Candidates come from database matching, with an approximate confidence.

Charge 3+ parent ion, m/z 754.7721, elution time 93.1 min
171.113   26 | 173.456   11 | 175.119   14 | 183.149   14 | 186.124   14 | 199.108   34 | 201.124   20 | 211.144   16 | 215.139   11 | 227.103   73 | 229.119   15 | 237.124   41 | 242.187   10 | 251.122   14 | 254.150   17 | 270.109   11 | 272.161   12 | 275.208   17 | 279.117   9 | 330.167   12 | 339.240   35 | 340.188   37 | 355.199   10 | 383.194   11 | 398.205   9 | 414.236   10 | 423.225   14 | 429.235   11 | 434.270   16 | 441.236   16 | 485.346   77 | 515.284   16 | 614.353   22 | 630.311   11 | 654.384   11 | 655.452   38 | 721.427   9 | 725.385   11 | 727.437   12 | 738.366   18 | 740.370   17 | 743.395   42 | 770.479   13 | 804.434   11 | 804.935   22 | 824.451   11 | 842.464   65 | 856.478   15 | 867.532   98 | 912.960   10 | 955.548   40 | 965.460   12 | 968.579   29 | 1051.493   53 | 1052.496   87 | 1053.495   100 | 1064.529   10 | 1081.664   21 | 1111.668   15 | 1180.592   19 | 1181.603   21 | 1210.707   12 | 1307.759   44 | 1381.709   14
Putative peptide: VEGKTDLVIPELTPDGLPLKK
ID confidence: confident
Other possibilities: n/a
PTMs: none; Theoretical neutral mass: 2261.2882 Da; Precursor mass error: +2.7 ppm; Backbone bonds with an ion: 15 of 20; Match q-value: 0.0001; Species: Fusobacterium nucleatum; Observed mass: 2261.294 Da; Order not shown by the fragments: V1-E2, G3-K4, G16-L17, P18-L19
Marked peaks:
| m/z | ion |
|---|---|
| 275.208 | y2 |
| 485.346 | y4 |
| 655.452 | y6 |
| 770.479 | y7 |
| 867.532 | y8 |
| 434.270 | y8 2+ |
| 968.579 | y9 |
| 1081.664 | y10 |
| 1210.707 | y11 |
| 1307.759 | y12 |
| 654.384 | y12 2+ |
| 229.119 | b2 |
| 414.236 | b4 |
| 515.284 | b5 |
| 630.311 | b6 |
| 743.395 | b7 |
| 842.464 | b8 |
| 955.548 | b9 |
| 804.434 | b15 2+ |
| 199.108 | b4-NH3 2+ |
| 725.385 | b7-H2O |
| 824.451 | b8-H2O |
| 201.124 | a2 |
| 171.113 | int GL |
| 183.149 | int IP-CO |
| 186.124 | int GK |
| 211.144 | int IP |
| 215.139 | int LT |
| 227.103 | int PE |
| 242.187 | int LK |
| 270.109 | int PDG |
| 330.167 | int TDL |
| 339.240 | int PLK |
| 340.188 | int IPE |
| 383.194 | int PDGL |
| 429.235 | int TDLV |
| 441.236 | int PELT |

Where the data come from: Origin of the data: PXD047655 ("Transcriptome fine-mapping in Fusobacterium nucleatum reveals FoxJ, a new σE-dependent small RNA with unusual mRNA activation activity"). Sample origin: Fusobacterium nucleatum subsp. nucleatum ATCC 23726. The sample: strain: ATCC 23726; material: cells; genome: NZ_CP028109.1. The protease used was trypsin. Acquisition: HCD on Orbitrap Fusion.